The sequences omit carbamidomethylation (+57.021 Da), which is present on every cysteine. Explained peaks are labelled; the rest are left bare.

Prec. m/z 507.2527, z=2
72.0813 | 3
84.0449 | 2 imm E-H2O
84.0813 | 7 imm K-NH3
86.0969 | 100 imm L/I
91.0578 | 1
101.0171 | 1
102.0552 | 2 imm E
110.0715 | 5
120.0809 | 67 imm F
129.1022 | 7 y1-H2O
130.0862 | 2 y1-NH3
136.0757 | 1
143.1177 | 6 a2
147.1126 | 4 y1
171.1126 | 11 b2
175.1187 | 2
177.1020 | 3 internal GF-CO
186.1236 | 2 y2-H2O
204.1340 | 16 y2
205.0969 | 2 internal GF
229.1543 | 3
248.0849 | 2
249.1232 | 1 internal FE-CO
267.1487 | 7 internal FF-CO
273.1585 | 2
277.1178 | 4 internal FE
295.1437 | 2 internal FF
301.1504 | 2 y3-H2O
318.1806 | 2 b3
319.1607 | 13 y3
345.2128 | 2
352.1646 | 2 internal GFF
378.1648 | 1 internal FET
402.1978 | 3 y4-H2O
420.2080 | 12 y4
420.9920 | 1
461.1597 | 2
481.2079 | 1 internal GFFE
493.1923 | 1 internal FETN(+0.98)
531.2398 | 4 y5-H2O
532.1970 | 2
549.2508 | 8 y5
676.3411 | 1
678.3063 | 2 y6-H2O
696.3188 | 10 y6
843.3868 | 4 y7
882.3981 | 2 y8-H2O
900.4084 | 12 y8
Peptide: IGFFETN(+0.98)GK, 99%
Chemical formula: C47H68N10O15
Error: +4.2 ppm
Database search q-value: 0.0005
Observed mass: 1012.491 Da
Order not shown by the fragments: none

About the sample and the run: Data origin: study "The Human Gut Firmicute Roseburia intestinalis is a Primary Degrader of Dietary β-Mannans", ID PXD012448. Taxonomy: Roseburia intestinalis L1-82. Conditions of this sample: strain: L1-82; genome: PRJNA30005; medium: YCFA with 0.5% glucose; time: mid-exponential phase. The protease used was trypsin. Fragment spectra were generated by HCD and measured on Q Exactive.